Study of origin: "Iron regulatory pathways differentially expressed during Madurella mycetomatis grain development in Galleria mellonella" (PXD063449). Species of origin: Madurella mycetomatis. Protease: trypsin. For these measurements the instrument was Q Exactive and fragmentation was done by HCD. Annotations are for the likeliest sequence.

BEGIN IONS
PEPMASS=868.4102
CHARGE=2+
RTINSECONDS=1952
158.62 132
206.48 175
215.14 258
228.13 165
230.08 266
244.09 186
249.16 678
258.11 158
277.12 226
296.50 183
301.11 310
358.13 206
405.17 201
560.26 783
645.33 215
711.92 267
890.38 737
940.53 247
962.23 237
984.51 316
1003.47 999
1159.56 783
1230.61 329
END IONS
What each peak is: y_4 at 560.26, y_7 +NTD at 890.38, y_8 +I at 1003.47, y_10 +GV at 1159.56, y_11 +A at 1230.61, a_2 at 249.16, internal IN at 228.13, internal ND at 230.08, internal NDA at 301.11
Best candidate: YINDAGVINTDC(+57.02)QPR
Est. probability: 90%
Formula: C72H114N22O26S
Calculated monoisotopic mass: 1734.7995 Da
Mass error: +3.6 ppm
Share of listed intensity explained: 63%
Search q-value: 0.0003
Protein match: Serine/threonine-protein kinase D (MMYC01_200498, A0A175VQ74)
Position in protein: 256-270
Taxon: Madurella mycetomatis
Order taken from the database: Y1-D4, G6-V7, N9-D11, C12-R15